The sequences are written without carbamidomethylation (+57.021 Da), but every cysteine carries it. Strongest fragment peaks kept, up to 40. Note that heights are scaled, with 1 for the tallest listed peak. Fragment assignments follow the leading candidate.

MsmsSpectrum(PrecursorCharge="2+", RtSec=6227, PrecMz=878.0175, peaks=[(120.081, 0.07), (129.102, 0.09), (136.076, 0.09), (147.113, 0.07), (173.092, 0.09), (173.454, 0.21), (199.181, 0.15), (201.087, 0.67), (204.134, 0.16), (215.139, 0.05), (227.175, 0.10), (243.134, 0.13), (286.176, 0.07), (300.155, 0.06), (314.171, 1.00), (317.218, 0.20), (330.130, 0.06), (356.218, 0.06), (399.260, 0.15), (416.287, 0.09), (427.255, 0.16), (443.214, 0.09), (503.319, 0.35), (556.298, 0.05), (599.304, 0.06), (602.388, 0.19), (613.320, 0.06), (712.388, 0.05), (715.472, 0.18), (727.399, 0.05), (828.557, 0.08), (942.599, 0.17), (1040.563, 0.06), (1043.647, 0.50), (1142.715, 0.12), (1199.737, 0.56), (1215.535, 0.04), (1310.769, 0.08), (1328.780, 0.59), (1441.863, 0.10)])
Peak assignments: 147.113 y1 +K; 204.134 y2 +G; 317.218 y3 +L; 416.287 y4 +V; 503.319 y5 +S; 602.388 y6 +V; 715.472 y7 +L; 828.557 y8 +L; 942.599 y9 +N; 1043.647 y10 +T; 1142.715 y11 +V; 1199.737 y12 +G; 1328.780 y13 +E; 1441.863 y14 +I; 201.087 b2 +AE; 314.171 b3 +L; 427.255 b4 +I; 556.298 b5 +E; 613.320 b6 +G; 712.388 b7 +V; 1040.563 b10 +TNL; 129.102 y1-H2O; 399.260 y4-NH3; 1310.769 y13-H2O; 173.092 a2; 286.176 a3; 199.181 internal-LI-CO; 215.139 internal-EL-CO; 227.175 internal-LI; 243.134 internal-EL; 300.155 internal-IEG; 356.218 internal-ELI
Assignment: AELIEGVTNLLVSVLGK
Match confidence: very strong
Modifications: none; Formula: C79H139N19O25; Calculated monoisotopic mass: 1754.0190 Da; Precursor error: +0.9 ppm; Bonds covered: 15 of 16; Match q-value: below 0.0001; Protein's organism: Sulfurospirillum multivorans

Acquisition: Organisms in this study: Sulfurospirillum multivorans and Sulfurospirillum cavolei NBRC 109482. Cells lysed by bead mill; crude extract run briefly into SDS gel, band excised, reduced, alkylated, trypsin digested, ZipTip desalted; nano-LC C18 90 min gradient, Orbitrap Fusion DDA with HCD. The sample: material: cells; extract: crude extract, short SDS gel cleanup. The proteins had been digested by trypsin. For these measurements the instrument was Orbitrap Fusion and fragmentation was done by HCD.